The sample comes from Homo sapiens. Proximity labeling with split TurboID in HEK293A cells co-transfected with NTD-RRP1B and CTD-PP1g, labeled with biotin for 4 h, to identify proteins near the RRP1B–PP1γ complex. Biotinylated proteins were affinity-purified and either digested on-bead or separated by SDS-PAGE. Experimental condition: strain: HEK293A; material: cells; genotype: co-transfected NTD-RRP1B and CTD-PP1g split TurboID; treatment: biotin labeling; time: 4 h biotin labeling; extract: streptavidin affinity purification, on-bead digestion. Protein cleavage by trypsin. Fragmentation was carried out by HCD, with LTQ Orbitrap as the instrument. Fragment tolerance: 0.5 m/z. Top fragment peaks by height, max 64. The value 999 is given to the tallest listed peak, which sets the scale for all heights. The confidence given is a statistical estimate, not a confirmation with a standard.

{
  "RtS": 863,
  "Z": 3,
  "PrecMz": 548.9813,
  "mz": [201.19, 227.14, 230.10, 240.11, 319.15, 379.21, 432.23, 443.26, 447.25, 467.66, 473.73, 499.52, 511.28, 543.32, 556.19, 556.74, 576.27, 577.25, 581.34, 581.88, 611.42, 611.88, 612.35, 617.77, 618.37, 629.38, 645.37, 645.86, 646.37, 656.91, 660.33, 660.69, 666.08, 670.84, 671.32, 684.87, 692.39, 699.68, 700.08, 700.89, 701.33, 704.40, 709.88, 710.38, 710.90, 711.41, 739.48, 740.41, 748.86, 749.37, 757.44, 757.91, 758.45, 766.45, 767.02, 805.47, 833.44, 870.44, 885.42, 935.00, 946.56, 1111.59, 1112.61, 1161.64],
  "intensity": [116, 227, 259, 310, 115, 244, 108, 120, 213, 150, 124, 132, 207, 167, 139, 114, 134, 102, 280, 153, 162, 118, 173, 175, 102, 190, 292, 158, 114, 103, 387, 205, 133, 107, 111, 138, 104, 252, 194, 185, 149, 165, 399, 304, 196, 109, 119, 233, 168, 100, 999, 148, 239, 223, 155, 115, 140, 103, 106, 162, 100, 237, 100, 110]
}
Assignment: LLEKTNLEKEKGSR
Conf.: almost certain, 99%
Mods: none | Calculated monoisotopic mass: 1643.9206 Da | Mass error: +0.9 ppm | Share of listed intensity explained: 31% | Protein's organism: Homo sapiens | Order not fixed by the main ion series: T5-N6, S13-R14
Explained peaks: 227.14 b2; 319.15 y3; 447.25 y4; 473.73 y8^2 or y12^3; 576.27 y5; 581.34 y10^2; 645.37 y11^2; 692.39 b12^2; 704.40 y6; 709.88 y12^2; 757.44 y13-H2O^2; 766.45 y13^2; 833.44 y7; 946.56 y8; 1161.64 y10